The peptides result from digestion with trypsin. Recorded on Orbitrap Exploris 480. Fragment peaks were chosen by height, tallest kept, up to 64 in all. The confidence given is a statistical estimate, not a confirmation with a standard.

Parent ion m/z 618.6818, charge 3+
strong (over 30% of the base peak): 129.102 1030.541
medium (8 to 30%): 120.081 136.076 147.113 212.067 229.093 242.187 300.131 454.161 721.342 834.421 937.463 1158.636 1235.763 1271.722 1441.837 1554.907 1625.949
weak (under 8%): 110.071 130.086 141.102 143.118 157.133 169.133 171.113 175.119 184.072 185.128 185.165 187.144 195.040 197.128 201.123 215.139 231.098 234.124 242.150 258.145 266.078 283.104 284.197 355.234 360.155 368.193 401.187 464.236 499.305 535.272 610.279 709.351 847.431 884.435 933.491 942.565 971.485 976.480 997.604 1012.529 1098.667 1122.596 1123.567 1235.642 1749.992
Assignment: NNALGILKPVIGEASTEK
Est. probability: 99%
Competing matches: none
Elemental formula: C81H140N22O27
Theoretical neutral mass: 1853.0258 Da
Precursor mass error: -1.2 ppm
Explained intensity: 70%
Bonds covered: 12 of 17
Measured neutral mass: 1853.024 Da
Specificity: one end was not made by the enzyme
Marked peaks: {"y1-H2O": 129.102, "y1-NH3": 130.086, "internal-LG-CO": 143.118, "y1": 147.113, "internal-AL-CO": 157.133, "internal-PV-CO": 169.133, "internal-LG": 171.113, "internal-AL": 185.128, "internal-PV": 197.128, "b2-NH3": 212.067, "b2": 229.093, "internal-TE": 231.098, "internal-ALG": 242.150, "internal-LK": 242.187, "y2-H2O": 258.145, "b3-NH3": 283.104, "internal-LGI": 284.197, "b3": 300.131, "internal-ALGI": 355.234, "y4": 464.236, "y5": 535.272, "y7": 721.342, "y8": 834.421, "y9": 933.491, "y10-H2O": 1012.529, "y10": 1030.541, "y11": 1158.636, "y12": 1271.722, "y14": 1441.837, "y15": 1554.907, "y16": 1625.949}